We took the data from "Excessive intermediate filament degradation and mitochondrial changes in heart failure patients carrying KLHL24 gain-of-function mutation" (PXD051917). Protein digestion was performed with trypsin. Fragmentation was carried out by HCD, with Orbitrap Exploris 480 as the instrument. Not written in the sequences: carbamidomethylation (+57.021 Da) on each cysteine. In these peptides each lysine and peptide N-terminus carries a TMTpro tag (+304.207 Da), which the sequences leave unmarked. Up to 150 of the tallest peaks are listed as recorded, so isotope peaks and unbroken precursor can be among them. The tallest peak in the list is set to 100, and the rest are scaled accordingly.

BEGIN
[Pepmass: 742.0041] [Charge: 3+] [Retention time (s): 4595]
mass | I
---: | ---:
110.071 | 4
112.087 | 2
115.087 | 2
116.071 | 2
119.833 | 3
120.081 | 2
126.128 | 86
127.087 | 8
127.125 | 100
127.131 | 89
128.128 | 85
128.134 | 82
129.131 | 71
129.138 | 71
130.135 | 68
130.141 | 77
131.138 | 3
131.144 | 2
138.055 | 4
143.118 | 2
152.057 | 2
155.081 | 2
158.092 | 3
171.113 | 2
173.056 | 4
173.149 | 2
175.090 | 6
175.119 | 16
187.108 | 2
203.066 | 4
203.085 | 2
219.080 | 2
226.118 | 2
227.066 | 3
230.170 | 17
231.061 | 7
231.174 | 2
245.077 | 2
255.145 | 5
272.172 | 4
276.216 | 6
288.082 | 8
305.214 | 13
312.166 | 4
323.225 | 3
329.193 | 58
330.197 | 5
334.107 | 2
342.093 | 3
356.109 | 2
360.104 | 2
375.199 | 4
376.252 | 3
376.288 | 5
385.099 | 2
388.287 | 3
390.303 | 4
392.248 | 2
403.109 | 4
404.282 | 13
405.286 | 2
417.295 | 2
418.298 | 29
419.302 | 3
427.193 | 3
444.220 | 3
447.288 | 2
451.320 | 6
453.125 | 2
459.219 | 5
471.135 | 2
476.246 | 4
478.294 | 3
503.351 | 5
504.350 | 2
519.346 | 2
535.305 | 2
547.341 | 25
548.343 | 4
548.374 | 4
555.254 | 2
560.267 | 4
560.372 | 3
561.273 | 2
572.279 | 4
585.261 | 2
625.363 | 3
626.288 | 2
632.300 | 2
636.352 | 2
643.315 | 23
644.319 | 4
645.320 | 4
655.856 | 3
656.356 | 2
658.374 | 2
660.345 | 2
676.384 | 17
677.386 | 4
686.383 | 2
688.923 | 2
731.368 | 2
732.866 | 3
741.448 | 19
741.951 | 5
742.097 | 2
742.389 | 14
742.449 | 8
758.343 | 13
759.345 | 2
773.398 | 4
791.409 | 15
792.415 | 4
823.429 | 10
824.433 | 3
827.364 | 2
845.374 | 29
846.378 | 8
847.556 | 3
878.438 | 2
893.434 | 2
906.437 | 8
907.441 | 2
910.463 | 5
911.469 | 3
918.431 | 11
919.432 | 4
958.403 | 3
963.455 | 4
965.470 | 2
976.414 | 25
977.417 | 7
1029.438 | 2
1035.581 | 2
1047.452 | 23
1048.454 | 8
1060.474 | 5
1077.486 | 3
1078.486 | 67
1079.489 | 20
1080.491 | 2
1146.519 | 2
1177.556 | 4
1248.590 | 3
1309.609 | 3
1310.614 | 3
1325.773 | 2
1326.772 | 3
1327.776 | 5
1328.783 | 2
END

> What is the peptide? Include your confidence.
1. LEEDDGDVAMSDAQDGPR, probability 99%

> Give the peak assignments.
- 175.119: y1
- 272.172: y2
- 329.193: y3
- 444.220: y4
- 572.279: y5
- 643.315: y6
- 758.343: y7
- 845.374: y8
- 976.414: y9
- 1047.452: y10
- 1146.519: y11
- 418.298: b1
- 547.341: b2
- 676.384: b3
- 791.409: b4
- 906.437: b5
- 963.455: b6
- 1078.486: b7
- 1177.556: b8
- 1248.590: b9
- 158.092: y1-NH3
- 255.145: y2-NH3
- 312.166: y3-NH3
- 427.193: y4-NH3
- 555.254: y5-NH3
- 626.288: y6-NH3
- 827.364: y8-H2O
- 958.403: y9-H2O
- 1029.438: y10-H2O
- 658.374: b3-H2O
- 773.398: b4-H2O
- 1060.474: b7-H2O
- 390.303: a1
- 519.346: a2
- 878.438: a5
- 127.087: int. GP-CO
- 143.118: int. VA-CO
- 155.081: int. GP
- 171.113: int. VA
- 173.056: int. DG
- 175.090: int. AM-CO
- 203.066: int. SD
- 203.085: int. AM
- 219.080: int. MS
- 227.066: int. ED-H2O
- 231.061: int. DD
- 245.077: int. ED
- 288.082: int. DDG
- 334.107: int. MSD
- 342.093: int. EDD-H2O
- 360.104: int. EDD
- 403.109: int. DDGD
- 112.087: imm(R-NH3)
- 305.214: intact tag
- 126.128: reporter ion
- 127.125: reporter ion
- 127.131: reporter ion
- 128.128: reporter ion
- 128.134: reporter ion
- 129.131: reporter ion
- 129.138: reporter ion
- 130.135: reporter ion
- 130.141: reporter ion
- 131.138: reporter ion
- 131.144: reporter ion
- 330.197: y3 iso1
- 419.302: b1 iso1
- 548.343: b2 iso1
- 644.319: y6 iso1
- 677.386: b3 iso1
- 759.345: y7 iso1
- 792.415: b4 iso1
- 846.378: y8 iso1
- 907.441: b5 iso1
- 977.417: y9 iso1
- 1048.454: y10 iso1
- 1079.489: b7 iso1
- 1080.491: b7 iso2